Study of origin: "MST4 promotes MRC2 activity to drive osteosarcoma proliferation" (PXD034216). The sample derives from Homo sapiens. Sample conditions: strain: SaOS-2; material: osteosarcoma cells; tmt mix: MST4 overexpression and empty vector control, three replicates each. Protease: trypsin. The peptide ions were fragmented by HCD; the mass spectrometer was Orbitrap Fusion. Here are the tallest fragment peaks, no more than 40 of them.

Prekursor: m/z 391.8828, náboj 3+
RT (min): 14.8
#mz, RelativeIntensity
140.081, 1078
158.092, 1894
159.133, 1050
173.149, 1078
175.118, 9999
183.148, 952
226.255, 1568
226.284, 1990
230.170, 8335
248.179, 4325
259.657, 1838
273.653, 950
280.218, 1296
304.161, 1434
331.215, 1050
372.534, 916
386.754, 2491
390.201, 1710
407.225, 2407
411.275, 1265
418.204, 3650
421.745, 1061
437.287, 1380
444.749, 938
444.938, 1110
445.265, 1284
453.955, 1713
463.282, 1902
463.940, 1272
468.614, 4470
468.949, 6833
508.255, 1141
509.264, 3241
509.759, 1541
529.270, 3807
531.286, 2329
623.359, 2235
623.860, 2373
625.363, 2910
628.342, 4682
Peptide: [TMT6plex]-C[Carbamidomethyl]RPLNER
Reliability: firm, 99%
Mods: a TMT 6/10/11-plex tag on the N-terminus and carbamidomethylation on C1; Mass error: -1.8 ppm; Matched intensity: 40%; Backbone bonds with an ion: 6 of 6; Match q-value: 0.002; Protein's organism: Homo sapiens; Precursor neutral mass: 1172.627 Da; Residues the ladder does not order: none
Peak assignments:
175.118 y1
230.170 intact tag
628.342 y5
529.270 b2-NH3
418.204 y3
531.286 y4
158.092 y1-NH3
390.201 b1
304.161 y2
273.653 b2 2+